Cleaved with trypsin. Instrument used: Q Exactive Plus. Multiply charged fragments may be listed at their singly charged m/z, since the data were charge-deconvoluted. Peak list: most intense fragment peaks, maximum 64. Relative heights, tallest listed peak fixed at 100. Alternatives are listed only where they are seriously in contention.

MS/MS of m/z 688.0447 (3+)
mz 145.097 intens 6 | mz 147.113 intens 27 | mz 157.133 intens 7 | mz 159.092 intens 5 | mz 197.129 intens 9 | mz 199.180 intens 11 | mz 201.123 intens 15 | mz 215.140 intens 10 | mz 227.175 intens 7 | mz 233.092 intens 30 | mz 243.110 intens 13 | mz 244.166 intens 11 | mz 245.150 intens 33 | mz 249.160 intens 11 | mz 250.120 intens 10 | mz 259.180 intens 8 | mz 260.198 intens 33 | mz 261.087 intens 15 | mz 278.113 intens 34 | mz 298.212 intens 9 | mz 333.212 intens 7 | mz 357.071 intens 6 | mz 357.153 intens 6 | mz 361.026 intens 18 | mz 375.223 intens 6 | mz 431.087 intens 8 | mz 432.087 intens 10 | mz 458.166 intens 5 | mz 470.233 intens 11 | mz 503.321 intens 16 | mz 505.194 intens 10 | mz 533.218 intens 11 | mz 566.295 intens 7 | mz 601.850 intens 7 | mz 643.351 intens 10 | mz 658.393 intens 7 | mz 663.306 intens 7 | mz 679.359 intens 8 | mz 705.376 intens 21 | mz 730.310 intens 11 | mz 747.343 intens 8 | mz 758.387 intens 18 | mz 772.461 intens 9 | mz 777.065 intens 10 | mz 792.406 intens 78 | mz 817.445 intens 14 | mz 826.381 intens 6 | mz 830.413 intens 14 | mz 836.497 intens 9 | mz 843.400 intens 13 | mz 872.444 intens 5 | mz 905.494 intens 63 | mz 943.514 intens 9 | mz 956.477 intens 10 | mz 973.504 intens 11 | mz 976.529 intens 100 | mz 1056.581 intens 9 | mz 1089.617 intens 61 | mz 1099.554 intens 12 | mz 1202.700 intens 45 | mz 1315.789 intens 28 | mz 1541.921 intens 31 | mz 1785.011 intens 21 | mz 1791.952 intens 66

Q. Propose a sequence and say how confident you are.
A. YNNGANLLLLAISSDKDLK (0.99)

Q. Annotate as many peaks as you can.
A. {"y(1)": 147.113, "internal LL-CO": 199.180, "internal IS": 201.123, "internal LL": 227.175, "internal NGA": 243.110, "a(2)": 250.120, "y(2)": 260.198, "b(2)-NH3": 261.087, "b(2)": 278.113, "internal LLA": 298.212, "internal NNGA": 357.153, "y(3)": 375.223, "y(4)": 503.321, "y(11)²⁺": 601.850, "y(12)²⁺": 658.393, "y(6)": 705.376, "b(7)-NH3": 730.310, "b(7)": 747.343, "y(7)": 792.406, "b(8)-NH3": 843.400, "y(8)": 905.494, "b(9)-NH3": 956.477, "b(9)": 973.504, "y(9)": 976.529, "y(10)": 1089.617, "y(11)": 1202.700, "y(12)": 1315.789, "y(17)": 1785.011}

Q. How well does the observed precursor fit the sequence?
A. Computed m/z 688.0441, giving +0.8 ppm error.